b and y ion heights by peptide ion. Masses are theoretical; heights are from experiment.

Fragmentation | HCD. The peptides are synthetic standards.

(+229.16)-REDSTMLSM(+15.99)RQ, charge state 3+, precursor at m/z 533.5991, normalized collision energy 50
315.674,100 [b3^2+]
147.076,29 [y1]
475.234,27 [b6^2+]
409.714,23 [b5^2+]
258.161,20 [b2^2+]
193.639,17 [b1^2+]
359.190,13 [b4^2+]
717.373,12 [b4]
630.341,11 [b3]
818.421,10 [b5]
303.178,9 [y2]
531.776,9 [b7^2+]
949.461,8 [b6]
386.271,7 [b1]
269.126,6 [y4^2+]
515.314,4 [b2]
575.292,4 [b8^2+]
537.245,2 [y4]

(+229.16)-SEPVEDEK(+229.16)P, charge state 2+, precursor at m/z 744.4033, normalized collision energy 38
446.245,100 [b2]
317.202,52 [b1]
886.436,47 [b6]
473.328,44 [y2]
602.371,40 [y3]
1042.562,31 [y7]
686.872,29 [b8^2+]
642.366,19 [b4]
1015.478,19 [b7]
771.409,16 [b5]
846.441,13 [y5]
717.398,12 [y4]
945.509,11 [y6]
543.298,9 [b3]

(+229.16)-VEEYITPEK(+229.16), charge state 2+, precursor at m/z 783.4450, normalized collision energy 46
587.324,100 [b3]
458.281,60 [b2]
750.387,46 [b4]
329.239,42 [b1]
602.371,40 [y3]
376.276,39 [y1]
703.419,12 [y4]
863.471,9 [b5]
505.318,7 [y2]
964.519,2 [b6]
816.503,1 [y5]

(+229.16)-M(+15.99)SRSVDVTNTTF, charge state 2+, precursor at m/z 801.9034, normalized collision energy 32
668.840,100 [b10^2+]
461.237,86 [b6^2+]
618.316,71 [b9^2+]
719.364,71 [b11^2+]
267.134,43 [y2]
921.466,29 [b6]
166.086,21 [y1]
561.295,21 [b8^2+]
1235.625,21 [b9]
1020.535,14 [b7]
1139.569,14 [y10]
1226.601,14 [y11]
510.771,7 [b7^2+]
1121.582,7 [b8]
1336.673,7 [b10]

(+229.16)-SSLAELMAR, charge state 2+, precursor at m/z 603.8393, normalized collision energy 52
175.119,100 [y1]
588.355,85 [b4]
517.318,76 [b3]
717.398,64 [b5]
404.234,59 [b2]
317.202,29 [b1]
490.281,12 [y4]
246.156,10 [y2]
377.197,7 [y3]

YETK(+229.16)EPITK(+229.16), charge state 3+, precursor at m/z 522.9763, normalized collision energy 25
687.460,100 [y4]
477.323,82 [y2]
344.234,72 [y4^2+]
880.461,53 [b5]
637.908,36 [y7^2+]
440.734,35 [b5^2+]
293.113,29 [b2]
545.803,21 [b7^2+]
376.276,17 [y1]
376.213,16 [b4^2+]
590.407,16 [y3]
587.384,12 [y6^2+]
489.261,10 [b6^2+]
816.503,9 [y5]
751.419,7 [b4]
394.161,5 [b3]
596.327,4 [b8^2+]
702.429,4 [y8^2+]
295.707,1 [y3^2+]
408.755,1 [y5^2+]

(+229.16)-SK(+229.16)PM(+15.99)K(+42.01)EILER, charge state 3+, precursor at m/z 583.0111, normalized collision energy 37
175.119,100 [y1]
337.734,50 [b2^2+]
609.352,28 [b6^2+]
530.330,22 [y4]
317.202,16 [b1]
665.894,12 [b7^2+]
829.478,8 [y6]
659.372,7 [y5]
304.162,6 [y2]
417.246,6 [y3]
459.778,6 [b4^2+]
544.831,6 [b5^2+]
674.460,5 [b2]
722.436,5 [b8^2+]
786.957,5 [b9^2+]
386.260,3 [b3^2+]
537.287,3 [y8^2+]
715.916,2 [y9^2+]
1073.566,2 [y8]

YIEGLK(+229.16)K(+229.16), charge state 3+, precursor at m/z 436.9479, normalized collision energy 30
516.845,100 [y5^2+]
452.323,30 [y4^2+]
573.387,15 [y6^2+]
376.276,12 [y1]
367.270,6 [y2^2+]
277.155,5 [b2]
423.812,4 [y3^2+]

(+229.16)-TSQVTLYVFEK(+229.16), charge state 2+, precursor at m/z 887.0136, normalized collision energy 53
546.308,100 [b3]
418.250,65 [b2]
331.218,62 [b1]
645.377,37 [b4]
376.276,26 [y1]
746.425,24 [b5]
505.318,8 [y2]
652.387,7 [y3]
859.509,7 [b6]
1022.572,2 [b7]

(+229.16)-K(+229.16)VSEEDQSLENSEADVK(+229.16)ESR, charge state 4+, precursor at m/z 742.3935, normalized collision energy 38
573.824,100 [b6^2+]
424.264,66 [y5^2+]
681.369,58 [b8^2+]
262.151,49 [y2]
637.853,42 [b7^2+]
682.354,28 [y10^2+]
802.433,25 [b10^2+]
517.296,21 [y7^2+]
516.310,17 [b5^2+]
746.876,17 [y11^2+]
175.119,15 [y1]
451.789,15 [b4^2+]
294.218,13 [b1^2+]
803.418,13 [y12^2+]
846.934,13 [y13^2+]
387.268,11 [b3^2+]
343.752,9 [b2^2+]
625.333,9 [y9^2+]
859.454,9 [b11^2+]
902.970,8 [b12^2+]
910.963,8 [y14^2+]
931.485,8 [b19^3+]
1033.584,8 [y7]
1146.641,8 [b6]
481.777,6 [y6^2+]
587.428,6 [b1]
748.451,6 [y4]
968.477,6 [y15^2+]
1060.523,6 [b15^2+]
391.194,4 [y3]
581.817,4 [y8^2+]
962.547,4 [y6]
1141.035,4 [y18^2+]
1190.569,4 [y19^2+]
1249.659,4 [y9]
1274.699,4 [b7]
1363.702,4 [y10]
686.497,2 [b2]
967.491,2 [b13^2+]
1031.614,2 [b5]
1032.998,2 [y16^2+]
1162.627,2 [y8]

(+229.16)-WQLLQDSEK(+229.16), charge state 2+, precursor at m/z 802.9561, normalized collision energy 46
544.308,100 [b2]
416.250,76 [b1]
376.276,33 [y1]
657.392,33 [b3]
592.350,29 [y3]
505.318,10 [y2]
770.476,8 [b4]
707.377,7 [y4]
948.520,6 [y6]
835.436,5 [y5]
1013.562,4 [b6]
898.535,2 [b5]

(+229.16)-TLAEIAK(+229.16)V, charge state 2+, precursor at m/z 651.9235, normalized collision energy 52
331.218,100 [b1]
444.302,59 [b2]
644.382,55 [b4]
515.339,51 [b3]
475.344,11 [y2]
546.381,11 [y3]
757.466,7 [b5]
659.465,3 [y4]
828.503,3 [b6]
788.508,1 [y5]

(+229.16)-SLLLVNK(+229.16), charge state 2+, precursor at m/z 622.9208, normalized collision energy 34
543.370,100 [b3]
490.319,92 [y2]
430.286,87 [b2]
317.202,77 [b1]
589.387,75 [y3]
656.454,68 [b4]
702.471,55 [y4]
376.276,46 [y1]
755.523,33 [b5]
815.555,27 [y5]
928.639,14 [y6]
869.566,9 [b6]